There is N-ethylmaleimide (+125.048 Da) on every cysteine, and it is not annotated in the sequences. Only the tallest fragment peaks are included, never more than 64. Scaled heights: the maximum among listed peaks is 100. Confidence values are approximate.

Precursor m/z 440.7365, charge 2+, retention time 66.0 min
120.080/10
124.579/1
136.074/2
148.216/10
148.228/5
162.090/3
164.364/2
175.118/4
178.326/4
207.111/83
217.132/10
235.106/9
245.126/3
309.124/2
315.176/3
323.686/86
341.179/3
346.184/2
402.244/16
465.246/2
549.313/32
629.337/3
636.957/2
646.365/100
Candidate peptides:
1. SFPFNLR	95%
Elemental formula: C42H61N11O10
Precursor error: -2.1 ppm
Bonds covered: 4 of 6
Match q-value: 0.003
Measured neutral mass: 879.458 Da
Order not fixed by the main ion series: S1-F2, N5-L6
Matched peaks:
ion	m/z
F immonium	120.080
y1	175.118
a2	207.111
int. FP-CO	217.132
b2	235.106
int. FP	245.126
y5-NH3^2	315.176
y5^2	323.686
y3	402.244
y4	549.313
y5-NH3	629.337
y5	646.365

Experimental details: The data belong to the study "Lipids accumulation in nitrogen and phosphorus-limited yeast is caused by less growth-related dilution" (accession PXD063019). Species listed for the study: Yarrowia lipolytica and Rhodotorula toruloides. Conditions of this sample: strain: IFO0880; material: cells; method: label-free data-dependent acquisition, Orbitrap Fusion Lumos. Cleaved with trypsin. Fragmentation by HCD.